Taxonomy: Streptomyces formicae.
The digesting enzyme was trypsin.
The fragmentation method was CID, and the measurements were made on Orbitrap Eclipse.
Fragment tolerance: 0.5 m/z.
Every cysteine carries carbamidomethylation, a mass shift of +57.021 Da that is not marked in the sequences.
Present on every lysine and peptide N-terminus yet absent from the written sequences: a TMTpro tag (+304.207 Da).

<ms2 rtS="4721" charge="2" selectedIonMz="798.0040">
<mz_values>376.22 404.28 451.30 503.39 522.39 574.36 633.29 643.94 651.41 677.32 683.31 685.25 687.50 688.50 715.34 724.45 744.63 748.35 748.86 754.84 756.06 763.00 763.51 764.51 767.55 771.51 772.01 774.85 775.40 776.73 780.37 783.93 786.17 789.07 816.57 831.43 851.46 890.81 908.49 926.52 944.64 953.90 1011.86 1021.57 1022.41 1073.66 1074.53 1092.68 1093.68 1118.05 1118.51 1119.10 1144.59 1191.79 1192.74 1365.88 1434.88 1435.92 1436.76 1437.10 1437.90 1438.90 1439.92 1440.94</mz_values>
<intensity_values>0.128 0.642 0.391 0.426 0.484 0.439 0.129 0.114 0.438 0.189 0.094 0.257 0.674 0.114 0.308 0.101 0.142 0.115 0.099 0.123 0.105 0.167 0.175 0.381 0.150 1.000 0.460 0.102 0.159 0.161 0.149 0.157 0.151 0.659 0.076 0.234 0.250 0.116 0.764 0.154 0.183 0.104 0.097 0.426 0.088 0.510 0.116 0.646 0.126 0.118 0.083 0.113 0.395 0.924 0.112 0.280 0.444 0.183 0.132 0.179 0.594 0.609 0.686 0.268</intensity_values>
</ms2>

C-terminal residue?
K (lysine).

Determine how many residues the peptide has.
Residue count: 10.

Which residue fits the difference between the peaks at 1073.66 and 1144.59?
The spacing comes out at 70.93. That corresponds to alanine (A), residue mass 71.04.

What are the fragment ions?
- 451.30: y1+ +K
- 522.39: y2+ +A
- 651.41: y3+ +E
- 764.51: y4+ +L
- 851.46: y5+ +S
- 908.49: y6+ +G
- 1021.57: y7+ +L
- 1092.68: y8+ +A
- 1191.79: y9+ +V
- 404.28: b1+ +V
- 503.39: b2+ +V
- 574.36: b3+ +A
- 687.50: b4+ +L
- 744.63: b5+ +G
- 831.43: b6+ +S
- 944.64: b7+ +L
- 1073.66: b8+ +E
- 1144.59: b9+ +A
- 926.52: b7-H2O+
- 376.22: a1+
- 789.07: precursor-H2O++
- 688.50: b4+ isotope
- 1022.41: y7+ isotope
- 1074.53: b8+ isotope
- 1093.68: y8+ isotope
- 1192.74: y9+ isotope

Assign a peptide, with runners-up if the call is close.
VVALGSLEAK (very strong, 99%)